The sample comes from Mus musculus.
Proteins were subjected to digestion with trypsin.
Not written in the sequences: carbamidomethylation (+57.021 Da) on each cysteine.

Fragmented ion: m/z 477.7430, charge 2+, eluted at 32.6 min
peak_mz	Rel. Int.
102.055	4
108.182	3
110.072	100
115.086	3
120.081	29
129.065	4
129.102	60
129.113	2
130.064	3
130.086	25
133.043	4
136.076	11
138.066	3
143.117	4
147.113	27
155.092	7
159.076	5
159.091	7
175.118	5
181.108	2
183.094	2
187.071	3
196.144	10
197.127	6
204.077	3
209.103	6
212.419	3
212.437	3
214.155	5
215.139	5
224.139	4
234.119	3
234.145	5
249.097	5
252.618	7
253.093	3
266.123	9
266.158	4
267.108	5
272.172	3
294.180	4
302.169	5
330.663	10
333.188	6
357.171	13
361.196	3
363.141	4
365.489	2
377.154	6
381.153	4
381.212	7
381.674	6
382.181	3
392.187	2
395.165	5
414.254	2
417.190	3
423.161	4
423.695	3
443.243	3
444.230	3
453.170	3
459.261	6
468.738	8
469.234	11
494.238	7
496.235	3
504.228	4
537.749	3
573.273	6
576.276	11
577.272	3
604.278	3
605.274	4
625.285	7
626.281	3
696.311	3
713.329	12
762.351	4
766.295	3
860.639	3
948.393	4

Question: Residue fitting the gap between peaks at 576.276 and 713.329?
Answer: The peaks are 137.053 apart, matching histidine (H) with residue mass 137.059.

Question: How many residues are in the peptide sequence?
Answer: 7 residues long.

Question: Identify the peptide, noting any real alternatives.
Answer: QIHDQWK [0.95]

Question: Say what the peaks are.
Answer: 147.113 y1+; 333.188 y2+; 576.276 y4+; 713.329 y5+; 357.171 y5++; 494.238 b4+; 129.102 y1-H2O+; 130.086 y1-NH3+; 444.230 y3-NH3+; 696.311 y5-NH3+; 224.139 b2-H2O+; 361.196 b3-H2O+; 604.278 b5-H2O+; 605.274 b5-NH3+; 214.155 a2+; 468.738 parent-H2O++; 469.234 parent-NH3++; 253.093 internal-HD; 381.153 internal-HDQ; 110.072 H immonium; 159.091 W immonium
Probable co-eluting peptide: HQEHKGEIDAHEDSFK, 4+, precursor 477.47. Ions: 266.123 b2+; 294.180 y2+; 381.212 y3+; 395.165 b3+; 496.235 y4+; 625.285 y5+